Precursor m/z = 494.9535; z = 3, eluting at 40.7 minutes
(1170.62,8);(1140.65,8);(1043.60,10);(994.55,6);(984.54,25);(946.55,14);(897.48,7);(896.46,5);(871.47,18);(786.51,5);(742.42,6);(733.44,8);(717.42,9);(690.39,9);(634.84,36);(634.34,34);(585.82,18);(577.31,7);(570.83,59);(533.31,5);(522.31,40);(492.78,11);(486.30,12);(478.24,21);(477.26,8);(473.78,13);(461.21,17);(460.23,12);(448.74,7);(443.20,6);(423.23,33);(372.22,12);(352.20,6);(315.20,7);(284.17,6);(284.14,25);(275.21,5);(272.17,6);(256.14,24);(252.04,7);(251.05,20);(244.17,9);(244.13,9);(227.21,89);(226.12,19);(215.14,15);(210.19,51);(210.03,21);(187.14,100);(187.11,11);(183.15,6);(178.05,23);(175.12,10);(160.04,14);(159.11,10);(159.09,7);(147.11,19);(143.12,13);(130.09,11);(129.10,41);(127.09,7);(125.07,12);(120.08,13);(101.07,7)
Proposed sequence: VSGVPPPQIFWKK
Chance of being right: 0.99
PTMs: none
Chemical formula: C73H111N17O16
Mass error: -0.5 ppm
Explained intensity: 27%
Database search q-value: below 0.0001
Protein match: Palladin (Palld, Q9ET54)
Protein positions: 1282-1294
Organism: Mus musculus
Order not shown by the fragments: V1-S2, P7-W11
Peak annotations: 101.07 (Q immonium); 120.08 (F immonium); 129.10 (y1-H2O); 130.09 (y1-NH3); 147.11 (y1); 159.09 (W immonium); 159.11 (a2); 187.11 (b2); 226.12 (b3-H2O); 244.13 (b3); 275.21 (y2); 473.78 (y7++); 522.31 (y8++); 533.31 (internal PPPQI); 570.83 (y9++); 946.55 (y7); 1043.60 (y8); 1140.65 (y9)
Likely also present: TIPWLEDRVPQK, 3+, precursor 494.61. Ions: 215.14 (b2); 372.22 (y3); 742.42 (y6); 871.47 (y7); 984.54 (y8); 1170.62 (y9)

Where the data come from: The analysed material came from Mus musculus. Experimental condition: material: keratinocytes; genotype: Cre-inducible TurboID-MAP3K1 transgenic. The peptides come from proteins digested with trypsin. For these measurements the instrument was Orbitrap Eclipse and fragmentation was done by HCD.